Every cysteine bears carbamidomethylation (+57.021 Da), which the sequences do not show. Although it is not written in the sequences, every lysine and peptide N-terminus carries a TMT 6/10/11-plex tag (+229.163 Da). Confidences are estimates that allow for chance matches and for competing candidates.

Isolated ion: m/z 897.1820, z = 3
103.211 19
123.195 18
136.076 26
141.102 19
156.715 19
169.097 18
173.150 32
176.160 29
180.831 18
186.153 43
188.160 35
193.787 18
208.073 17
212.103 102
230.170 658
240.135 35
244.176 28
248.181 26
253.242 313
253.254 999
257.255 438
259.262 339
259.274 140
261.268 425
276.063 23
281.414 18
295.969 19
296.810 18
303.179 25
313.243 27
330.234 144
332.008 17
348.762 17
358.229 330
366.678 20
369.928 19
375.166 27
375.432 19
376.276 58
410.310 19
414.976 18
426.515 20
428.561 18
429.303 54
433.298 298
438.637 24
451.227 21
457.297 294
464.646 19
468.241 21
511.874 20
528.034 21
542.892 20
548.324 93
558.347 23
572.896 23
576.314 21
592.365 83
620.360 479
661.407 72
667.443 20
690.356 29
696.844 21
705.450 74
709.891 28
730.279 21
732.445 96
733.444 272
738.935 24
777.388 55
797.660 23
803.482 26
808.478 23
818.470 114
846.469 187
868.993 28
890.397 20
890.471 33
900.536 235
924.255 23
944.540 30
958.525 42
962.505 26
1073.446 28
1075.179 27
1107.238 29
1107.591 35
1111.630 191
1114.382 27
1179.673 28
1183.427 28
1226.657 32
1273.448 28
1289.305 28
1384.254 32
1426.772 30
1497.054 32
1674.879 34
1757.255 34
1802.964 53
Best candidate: QVYIPNYNKPNPAAIDGK
Match confidence: secure, 99%
Mods: only the fixed ones; Molecular formula: C115[13C]12H200N27[15N]3O33; Precursor mass error: +1.3 ppm; From protein: Metastasis-associated protein MTA (MGAL_10B092860, A0A8B6DSR0); Position in protein: 337-354; Organism: Mytilus galloprovincialis; Residues the ladder does not order: P5-N6, Y7-K9, P10-N11
Marked peaks:
230.170 whole tag
620.360 b3+
358.229 b1+
433.298 y2+
457.297 b2+
733.444 b4+
900.536 y7+
1111.630 y9+
846.469 int(PNYNK)
330.234 a1+
732.445 y5+
548.324 y3+
592.365 a3+
705.450 a4+
661.407 y4+
376.276 y1+
429.303 a2+
240.135 int(PAA)
944.540 b6+
375.166 int(PNY)
136.076 immonium Y
803.482 y6+
451.227 int(PNPAA)

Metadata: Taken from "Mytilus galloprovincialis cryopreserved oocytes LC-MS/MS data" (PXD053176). Taxonomy: Mytilus galloprovincialis. Sample details: material: oocytes; multiplexed conditions: seawater control, DMSO 1.5 M, ethylene glycol 1.5 M, each cryoprotectant with flash freezing or monitored slow freezing; fraction: 6. The proteins underwent trypsin digestion. The experiment used LTQ Orbitrap Elite as its mass spectrometer.